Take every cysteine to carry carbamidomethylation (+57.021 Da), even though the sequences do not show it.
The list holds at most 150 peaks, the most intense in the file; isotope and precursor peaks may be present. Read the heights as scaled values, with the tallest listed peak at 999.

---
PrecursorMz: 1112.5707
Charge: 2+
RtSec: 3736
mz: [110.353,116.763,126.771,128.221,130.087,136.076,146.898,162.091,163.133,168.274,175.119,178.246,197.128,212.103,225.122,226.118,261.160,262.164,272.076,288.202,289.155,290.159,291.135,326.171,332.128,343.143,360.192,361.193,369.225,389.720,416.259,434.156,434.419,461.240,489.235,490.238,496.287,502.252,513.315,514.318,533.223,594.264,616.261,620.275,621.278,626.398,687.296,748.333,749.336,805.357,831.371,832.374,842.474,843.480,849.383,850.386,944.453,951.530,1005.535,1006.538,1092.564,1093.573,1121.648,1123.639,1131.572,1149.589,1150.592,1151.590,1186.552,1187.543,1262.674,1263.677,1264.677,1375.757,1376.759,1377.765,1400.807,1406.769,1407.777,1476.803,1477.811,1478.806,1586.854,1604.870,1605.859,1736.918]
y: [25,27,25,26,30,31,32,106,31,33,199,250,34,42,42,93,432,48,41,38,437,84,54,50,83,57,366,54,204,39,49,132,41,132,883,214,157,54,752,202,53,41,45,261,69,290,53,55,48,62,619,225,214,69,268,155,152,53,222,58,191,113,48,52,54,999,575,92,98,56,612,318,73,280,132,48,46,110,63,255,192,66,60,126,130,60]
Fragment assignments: 1149.589 (y10), 489.235 (b4), 513.315 (y4), 831.371 (b7-H2O), 1262.674 (y11), 1150.592 (y10 13C), 289.155 (b2), 261.160 (a2), 360.192 (b3), 1263.677 (y11 13C), 626.398 (y5), 1375.757 (y12), 849.383 (b7), 620.275 (b5), 1476.803 (y13), 832.374 (b7-H2O 13C), 1005.535 (y8), 490.238 (b4 13C), 842.474 (y7), 514.318 (y4 13C), 175.119 (y1), 1477.811 (y13 13C), 1092.564 (y9), 496.287 (y4-NH3), 850.386 (b7 13C), 944.453 (b8-H2O), 1376.759 (y12 13C), 461.240 (a4), 1604.870 (y14), 1093.573 (y9 13C), 226.118 (internal-PQ), 1151.590 (y10 13C2), 290.159 (b2 13C), 332.128 (internal-AEM), 1264.677 (y11 13C2), 621.278 (b5 13C), 843.480 (y7 13C), 1478.806 (y13 13C2), 1586.854 (y14-H2O), 1006.538 (y8 13C), 748.333 (b6), 361.193 (b3 13C), 1131.572 (y10-H2O), 416.259 (y3), 1377.765 (y12 13C2), 262.164 (a2 13C), 749.336 (b6 13C), 288.202 (y2), 136.076 (immonium Y)
Best hit: (+26.02)-VYAEMQTLLGSYSELPQLR, probable, 90%
Mass error: +1.0 ppm
Intensity explained: 83%
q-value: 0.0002
Source protein: ATP synthase subunit delta (atpH, A0A2D3NAJ8)
Order not shown by the fragments: V1-Y2, S13-E14

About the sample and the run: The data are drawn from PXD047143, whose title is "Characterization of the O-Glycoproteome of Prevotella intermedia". The sample under study is from Prevotella intermedia ATCC 25611 = DSM 20706. Sample conditions: strain: ATCC 25611. enzyme=trypsin. Instrument of acquisition: Orbitrap Fusion Lumos.